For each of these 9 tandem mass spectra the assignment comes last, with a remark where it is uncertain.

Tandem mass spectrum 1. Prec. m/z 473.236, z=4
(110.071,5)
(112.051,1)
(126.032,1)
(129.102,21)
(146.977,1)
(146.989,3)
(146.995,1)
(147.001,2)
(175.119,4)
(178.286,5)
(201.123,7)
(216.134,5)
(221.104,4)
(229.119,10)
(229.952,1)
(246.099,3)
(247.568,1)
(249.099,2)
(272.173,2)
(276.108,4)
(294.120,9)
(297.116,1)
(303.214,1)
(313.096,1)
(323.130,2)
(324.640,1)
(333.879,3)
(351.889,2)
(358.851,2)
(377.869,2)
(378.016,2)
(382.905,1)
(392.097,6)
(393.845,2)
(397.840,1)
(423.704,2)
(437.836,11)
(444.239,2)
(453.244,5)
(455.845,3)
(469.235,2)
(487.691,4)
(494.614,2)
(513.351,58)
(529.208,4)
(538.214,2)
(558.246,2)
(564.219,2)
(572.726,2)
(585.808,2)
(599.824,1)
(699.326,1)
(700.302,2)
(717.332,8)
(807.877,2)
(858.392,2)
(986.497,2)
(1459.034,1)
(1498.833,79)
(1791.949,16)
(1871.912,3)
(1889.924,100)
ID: HSS(+79.97)PRDDVTSSKPIKR
Conf.: 55%
Not ruled out: HS(+79.97)SPRDDVTSSKPIKR (30%)
Species: Exaiptasia diaphana
Interpreted peaks for the first candidate:
- 110.071: imm. H
- 175.119: y1
- 201.123: internal VT
- 216.134: internal SK
- 294.120: b3-98
- 303.214: y2
- 323.130: b5^2+
- 392.097: b3
- 487.691: b8^2+
- 513.351: y4
- 529.208: b9-18^2+
- 538.214: b9^2+
- 572.726: b10-18^2+
- 1498.833: y13
- 1889.924: parent

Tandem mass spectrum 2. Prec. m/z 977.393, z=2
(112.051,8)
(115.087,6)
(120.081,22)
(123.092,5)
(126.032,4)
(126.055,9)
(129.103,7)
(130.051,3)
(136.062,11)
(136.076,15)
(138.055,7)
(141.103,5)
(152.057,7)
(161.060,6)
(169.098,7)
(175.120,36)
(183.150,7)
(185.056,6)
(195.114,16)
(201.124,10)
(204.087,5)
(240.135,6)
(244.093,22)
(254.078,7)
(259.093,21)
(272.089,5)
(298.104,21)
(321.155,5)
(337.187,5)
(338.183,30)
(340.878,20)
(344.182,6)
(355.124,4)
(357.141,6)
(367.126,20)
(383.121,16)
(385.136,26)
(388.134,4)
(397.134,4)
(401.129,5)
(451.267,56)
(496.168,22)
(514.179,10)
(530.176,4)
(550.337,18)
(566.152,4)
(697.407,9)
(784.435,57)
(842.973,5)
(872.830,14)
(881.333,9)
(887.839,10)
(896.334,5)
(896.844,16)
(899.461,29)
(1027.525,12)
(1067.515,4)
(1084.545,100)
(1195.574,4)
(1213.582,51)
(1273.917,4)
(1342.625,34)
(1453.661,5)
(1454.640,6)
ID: (+42.01)-ADS(+79.97)SEEEGQDSFVLYR
Conf.: 65%
Not ruled out: (+42.01)-ADSS(+79.97)EEEGQDSFVLYR (35%)
Species: Exaiptasia diaphana
Interpreted peaks for the first candidate:
- 120.081: imm. F
- 136.076: imm. Y
- 175.120: y1
- 244.093: internal QD
- 259.093: internal EE
- 298.104: b3-98
- 321.155: y2-17
- 338.183: y2
- 385.136: b4-98
- 388.134: internal EEE
- 451.267: y3
- 514.179: b5-98
- 550.337: y4
- 697.407: y5
- 784.435: y6
- 899.461: y7
- 1027.525: y8
- 1067.515: y9-17
- 1084.545: y9
- 1195.574: y10-18
- 1213.582: y10
- 1342.625: y11
- 1453.661: y12-18
- 1454.640: y12-17

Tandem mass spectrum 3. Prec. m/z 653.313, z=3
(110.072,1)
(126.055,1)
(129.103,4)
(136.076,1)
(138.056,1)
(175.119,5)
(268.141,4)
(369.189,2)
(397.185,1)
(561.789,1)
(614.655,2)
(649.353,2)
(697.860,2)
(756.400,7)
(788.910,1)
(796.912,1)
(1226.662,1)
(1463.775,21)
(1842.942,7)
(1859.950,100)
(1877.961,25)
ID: (-17.03)-QREPS(+79.97)ASQVRPPNVSSR
Conf.: 85%
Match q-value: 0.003; Species: Exaiptasia diaphana
Interpreted peaks:
- 175.119: y1
- 268.141: b2
- 369.189: a3
- 397.185: b3
- 649.353: y12^2+
- 756.400: y7
- 796.912: y15-98^2+
- 1226.662: y11
- 1463.775: y14-98

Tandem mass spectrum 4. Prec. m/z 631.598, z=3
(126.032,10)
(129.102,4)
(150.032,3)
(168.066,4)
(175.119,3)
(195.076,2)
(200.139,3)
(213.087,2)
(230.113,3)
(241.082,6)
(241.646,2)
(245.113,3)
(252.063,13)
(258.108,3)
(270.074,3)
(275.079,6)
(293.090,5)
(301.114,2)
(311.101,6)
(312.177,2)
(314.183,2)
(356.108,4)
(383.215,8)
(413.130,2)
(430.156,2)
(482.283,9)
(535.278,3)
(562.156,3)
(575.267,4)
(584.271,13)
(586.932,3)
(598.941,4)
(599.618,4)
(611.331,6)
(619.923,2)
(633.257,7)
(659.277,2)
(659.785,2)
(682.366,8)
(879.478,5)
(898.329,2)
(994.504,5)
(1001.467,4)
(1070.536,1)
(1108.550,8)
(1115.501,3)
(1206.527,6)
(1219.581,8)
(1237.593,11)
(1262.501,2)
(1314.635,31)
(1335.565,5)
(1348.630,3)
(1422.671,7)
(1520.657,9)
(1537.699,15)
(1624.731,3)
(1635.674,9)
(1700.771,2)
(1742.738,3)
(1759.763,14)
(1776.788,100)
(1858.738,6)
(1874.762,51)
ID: QEDGQENDS(+79.97)KAEVAHR
Conf.: 99%
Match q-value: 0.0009; Species: Exaiptasia diaphana
Interpreted peaks:
- 175.119: y1
- 230.113: a2
- 241.082: b2-17
- 241.646: y4^2+
- 258.108: b2
- 301.114: internal DGQ
- 312.177: y2
- 356.108: b3-17
- 383.215: y3
- 413.130: b4-17
- 430.156: b4
- 482.283: y4
- 598.941: parent-98^3+
- 611.331: y5
- 659.277: y11-18^2+
- 659.785: y11-18^2+ 13C
- 682.366: y6
- 879.478: y8-98
- 994.504: y9-98
- 1108.550: y10-98
- 1206.527: y10
- 1237.593: y11-98
- 1335.565: y11
- 1422.671: y13-98
- 1520.657: y13
- 1537.699: y14-98
- 1635.674: y14

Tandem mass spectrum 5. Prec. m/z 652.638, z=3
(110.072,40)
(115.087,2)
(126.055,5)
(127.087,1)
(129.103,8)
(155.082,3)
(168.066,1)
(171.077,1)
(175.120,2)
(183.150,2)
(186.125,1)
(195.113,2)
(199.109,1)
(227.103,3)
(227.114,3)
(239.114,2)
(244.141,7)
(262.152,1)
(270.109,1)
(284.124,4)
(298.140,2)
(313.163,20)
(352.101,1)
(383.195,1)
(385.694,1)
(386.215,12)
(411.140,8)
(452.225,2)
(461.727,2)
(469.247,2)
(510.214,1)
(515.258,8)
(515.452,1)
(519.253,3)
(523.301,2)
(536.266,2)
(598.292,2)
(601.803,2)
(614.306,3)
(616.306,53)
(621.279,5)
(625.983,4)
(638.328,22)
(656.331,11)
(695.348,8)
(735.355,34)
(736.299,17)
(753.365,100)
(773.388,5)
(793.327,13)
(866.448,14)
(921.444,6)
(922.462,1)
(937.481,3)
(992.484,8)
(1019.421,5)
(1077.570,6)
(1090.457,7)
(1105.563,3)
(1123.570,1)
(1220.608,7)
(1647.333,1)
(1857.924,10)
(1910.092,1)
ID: SRS(+79.97)PLDGPEAIHTENRP
Conf.: 99%
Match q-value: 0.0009; Species: Exaiptasia diaphana
Interpreted peaks:
- 110.072: imm. H
- 127.087: internal GP-28
- 155.082: internal GP
- 199.109: internal PE-28
- 227.103: internal PE
- 227.114: b2-17
- 239.114: internal HT
- 244.141: b2
- 262.152: b5-98^2+
- 270.109: internal DGP
- 284.124: internal GPE
- 298.140: internal PEA
- 313.163: b3-98
- 383.195: internal PLDG
- 386.215: y3
- 411.140: b3
- 469.247: y8^2+
- 510.214: b9^2+
- 515.258: y4
- 523.301: b5-98
- 598.292: y5-18
- 601.803: y11-18^2+
- 616.306: y5
- 621.279: b5
- 638.328: b6-98
- 695.348: b7-98
- 735.355: y6-18
- 736.299: b6
- 753.365: y6
- 773.388: y14^2+
- 793.327: b7
- 866.448: y7
- 921.444: b9-98
- 922.462: b9-98 13C
- 937.481: y8
- 992.484: b10-98
- 1019.421: b9
- 1090.457: b10
- 1105.563: b11-98
- 1220.608: y11

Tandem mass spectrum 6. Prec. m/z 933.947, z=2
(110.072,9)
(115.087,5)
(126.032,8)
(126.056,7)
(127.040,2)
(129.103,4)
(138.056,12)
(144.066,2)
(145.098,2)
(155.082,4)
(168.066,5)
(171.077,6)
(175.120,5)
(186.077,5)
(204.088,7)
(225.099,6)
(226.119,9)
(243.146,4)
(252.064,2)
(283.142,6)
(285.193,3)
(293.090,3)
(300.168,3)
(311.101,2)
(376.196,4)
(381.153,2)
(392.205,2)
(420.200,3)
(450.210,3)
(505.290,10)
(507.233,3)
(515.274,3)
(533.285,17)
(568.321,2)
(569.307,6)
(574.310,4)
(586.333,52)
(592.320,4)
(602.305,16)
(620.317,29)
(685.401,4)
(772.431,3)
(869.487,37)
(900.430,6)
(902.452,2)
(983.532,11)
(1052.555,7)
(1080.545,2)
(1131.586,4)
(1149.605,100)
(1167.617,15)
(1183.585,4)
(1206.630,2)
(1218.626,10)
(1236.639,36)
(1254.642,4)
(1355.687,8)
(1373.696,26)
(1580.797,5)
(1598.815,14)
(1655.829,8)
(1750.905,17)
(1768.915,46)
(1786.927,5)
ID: LGPQHSPS(+79.97)NPSVPLGGSR
Conf.: 85%
Not ruled out: LGPQHS(+79.97)PSNPSVPLGGSR (15%)
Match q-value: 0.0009; Species: Exaiptasia diaphana
Interpreted peaks for the first candidate:
- 110.072: imm. H
- 155.082: internal GP
- 175.120: y1
- 225.099: internal HS
- 226.119: internal PQ
- 283.142: internal GPQ
- 376.196: y4
- 420.200: internal GPQH
- 450.210: internal PQHS
- 505.290: a5
- 515.274: b5-18
- 533.285: b5
- 568.321: y6-18
- 569.307: y6-17
- 586.333: y6
- 592.320: a6
- 602.305: b6-18
- 620.317: b6
- 685.401: y7
- 772.431: y8
- 869.487: y9
- 900.430: b9-98
- 983.532: y10
- 1052.555: y11-98
- 1149.605: y12-98
- 1183.585: b12-98
- 1236.639: y13-98
- 1373.696: y14-98
- 1598.815: y16-98
- 1655.829: y17-98

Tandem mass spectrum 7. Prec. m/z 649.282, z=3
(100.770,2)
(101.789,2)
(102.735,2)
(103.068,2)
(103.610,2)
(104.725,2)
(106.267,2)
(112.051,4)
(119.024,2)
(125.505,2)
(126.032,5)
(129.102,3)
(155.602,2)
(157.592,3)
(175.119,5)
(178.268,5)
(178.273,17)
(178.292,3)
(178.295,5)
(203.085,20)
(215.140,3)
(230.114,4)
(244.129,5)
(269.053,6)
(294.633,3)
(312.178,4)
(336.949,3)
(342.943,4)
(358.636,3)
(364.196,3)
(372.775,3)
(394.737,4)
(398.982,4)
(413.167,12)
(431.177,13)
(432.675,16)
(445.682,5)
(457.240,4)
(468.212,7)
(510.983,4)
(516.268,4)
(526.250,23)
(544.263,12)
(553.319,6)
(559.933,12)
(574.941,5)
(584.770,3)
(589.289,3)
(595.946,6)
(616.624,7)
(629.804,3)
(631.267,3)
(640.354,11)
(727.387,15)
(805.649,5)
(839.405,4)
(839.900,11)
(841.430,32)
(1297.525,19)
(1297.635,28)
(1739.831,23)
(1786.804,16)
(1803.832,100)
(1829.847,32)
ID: TS(+79.97)PGHQGNM(+15.99)VNSSQLHR
Conf.: 90%
Not ruled out: T(+79.97)SPGHQGNM(+15.99)VNSSQLHR (10%)
Interpreted peaks for the first candidate:
- 175.119: y1
- 269.053: b2
- 312.178: y2
- 364.196: y6^2+
- 544.263: y9^2+
- 553.319: y4
- 559.933: y15^3+
- 616.624: parent-98^3+
- 629.804: y11^2+
- 640.354: y5
- 727.387: y6
- 839.405: y15^2+
- 841.430: y7

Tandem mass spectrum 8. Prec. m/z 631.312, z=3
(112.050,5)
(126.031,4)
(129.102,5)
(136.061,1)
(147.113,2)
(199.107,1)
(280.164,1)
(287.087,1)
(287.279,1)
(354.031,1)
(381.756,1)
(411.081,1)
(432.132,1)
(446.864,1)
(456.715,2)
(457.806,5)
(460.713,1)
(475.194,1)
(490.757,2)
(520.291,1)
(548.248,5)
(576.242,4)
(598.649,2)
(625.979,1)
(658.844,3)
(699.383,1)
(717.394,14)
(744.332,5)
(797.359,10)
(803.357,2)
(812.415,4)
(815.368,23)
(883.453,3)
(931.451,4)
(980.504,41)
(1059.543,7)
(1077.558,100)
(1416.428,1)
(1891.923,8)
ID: TPS(+79.97)PLPAAPPAYDTSAKK
Conf.: 85%
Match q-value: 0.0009; Species: Exaiptasia diaphana
Interpreted peaks:
- 129.102: y1-18
- 147.113: y1
- 199.107: b2
- 475.194: internal PS(+79.97)PL
- 490.757: y9^2+
- 548.248: a5
- 576.242: b5
- 598.649: parent-98^3+
- 658.844: y13^2+
- 717.394: b8-98
- 744.332: b7
- 797.359: b8-18
- 812.415: y7
- 815.368: b8
- 883.453: y8
- 980.504: y9
- 1059.543: y10-18
- 1077.558: y10
- 1891.923: parent

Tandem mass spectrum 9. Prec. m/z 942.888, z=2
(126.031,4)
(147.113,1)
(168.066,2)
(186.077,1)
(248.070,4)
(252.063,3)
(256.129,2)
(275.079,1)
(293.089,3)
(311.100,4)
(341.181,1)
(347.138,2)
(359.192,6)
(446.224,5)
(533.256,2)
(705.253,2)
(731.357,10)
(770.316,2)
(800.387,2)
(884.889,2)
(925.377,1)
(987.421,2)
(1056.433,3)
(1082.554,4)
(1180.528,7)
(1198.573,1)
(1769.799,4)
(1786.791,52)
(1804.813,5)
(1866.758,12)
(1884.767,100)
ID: SC(+57.02)VNEDGPKS(+79.97)PTSSPDK
Conf.: 98%
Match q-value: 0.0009; Species: Exaiptasia diaphana
Interpreted peaks:
- 147.113: y1
- 248.070: b2
- 341.181: y3-18
- 347.138: b3
- 359.192: y3
- 446.224: y4
- 533.256: y5
- 705.253: b6
- 731.357: y7
- 800.387: y8-98
- 987.421: b9
- 1056.433: b10-98
- 1082.554: y11-98
- 1180.528: y11
- 1884.767: parent

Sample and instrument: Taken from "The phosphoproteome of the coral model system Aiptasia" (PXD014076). Organism of origin: Exaiptasia diaphana. Phosphoproteomics of the sea anemone Aiptasia comparing aposymbiotic (symbiont-free) and symbiotic anemones. The proteins underwent trypsin digestion. Charge deconvolution was applied to those fragments whose charge was readable.